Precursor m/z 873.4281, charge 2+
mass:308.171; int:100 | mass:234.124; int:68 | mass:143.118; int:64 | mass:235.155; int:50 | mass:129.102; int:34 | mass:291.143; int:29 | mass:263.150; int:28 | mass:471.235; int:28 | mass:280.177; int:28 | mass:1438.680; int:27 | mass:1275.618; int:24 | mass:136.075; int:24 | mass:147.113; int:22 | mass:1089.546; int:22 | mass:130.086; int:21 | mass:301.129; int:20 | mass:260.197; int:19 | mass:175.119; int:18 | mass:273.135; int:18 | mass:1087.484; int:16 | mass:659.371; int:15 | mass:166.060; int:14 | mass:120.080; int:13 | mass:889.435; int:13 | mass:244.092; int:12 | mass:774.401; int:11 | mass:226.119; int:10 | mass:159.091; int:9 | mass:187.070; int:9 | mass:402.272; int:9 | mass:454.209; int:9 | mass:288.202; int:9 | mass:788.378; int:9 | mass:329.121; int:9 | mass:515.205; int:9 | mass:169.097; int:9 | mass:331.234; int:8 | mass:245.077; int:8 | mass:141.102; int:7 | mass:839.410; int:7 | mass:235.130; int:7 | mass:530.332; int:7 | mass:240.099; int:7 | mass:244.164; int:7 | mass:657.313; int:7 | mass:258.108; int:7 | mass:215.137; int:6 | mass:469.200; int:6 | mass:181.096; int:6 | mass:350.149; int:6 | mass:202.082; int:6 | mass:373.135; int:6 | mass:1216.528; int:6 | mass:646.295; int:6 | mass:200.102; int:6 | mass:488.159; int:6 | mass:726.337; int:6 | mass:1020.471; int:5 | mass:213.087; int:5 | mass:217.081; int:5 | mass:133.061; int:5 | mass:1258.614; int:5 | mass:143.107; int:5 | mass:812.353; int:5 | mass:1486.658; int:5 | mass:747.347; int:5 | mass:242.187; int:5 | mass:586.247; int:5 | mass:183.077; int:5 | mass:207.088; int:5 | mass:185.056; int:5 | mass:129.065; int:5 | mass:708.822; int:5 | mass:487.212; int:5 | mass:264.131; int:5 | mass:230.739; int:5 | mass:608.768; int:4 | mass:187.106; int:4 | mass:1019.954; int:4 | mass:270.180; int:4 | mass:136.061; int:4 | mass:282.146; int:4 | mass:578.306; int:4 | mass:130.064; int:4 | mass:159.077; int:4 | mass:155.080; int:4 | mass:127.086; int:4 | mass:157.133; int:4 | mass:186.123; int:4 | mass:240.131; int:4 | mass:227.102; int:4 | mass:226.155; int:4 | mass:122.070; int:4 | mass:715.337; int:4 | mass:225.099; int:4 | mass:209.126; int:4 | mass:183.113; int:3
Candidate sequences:
  [+57.0215]-LHYWSLDDEQAAIK, probability 80%
  LH[+57.0215]YWSLDDEQAAIK, probability 5%
  other, probability 15%
Measured neutral mass: 1744.842 Da
Peak annotations under the best match: 129.102 = y1-H2O; 130.086 = y1-NH3; 136.075 = immonium Y; 143.118 = a1; 147.113 = y1; 159.091 = immonium W; 200.102 = int QA; 217.081 = int DE-CO; 240.099 = int EQ-H2O; 242.187 = y2-H2O; 245.077 = int DE; 258.108 = int EQ; 260.197 = y2; 273.135 = int HY-CO; 280.177 = a2; 301.129 = int HY; 308.171 = b2; 331.234 = y3; 350.149 = int YW; 373.135 = int DEQ; 402.272 = y4; 471.235 = b3; 487.212 = int HYW; 488.159 = int DDEQ; 530.332 = y5; 608.768 = b9²⁺; 657.313 = b4; 659.371 = y6; 726.337 = b5-H2O; 774.401 = y7; 788.378 = y13²⁺; 839.410 = b6-H2O; 889.435 = y8; 1087.484 = b8; 1089.546 = y10; 1216.528 = b9; 1275.618 = y11; 1438.680 = y12; 1486.658 = b12

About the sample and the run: The specimen is from Escherichia coli. Protein cleavage by trypsin. Setup: Q Exactive, HCD.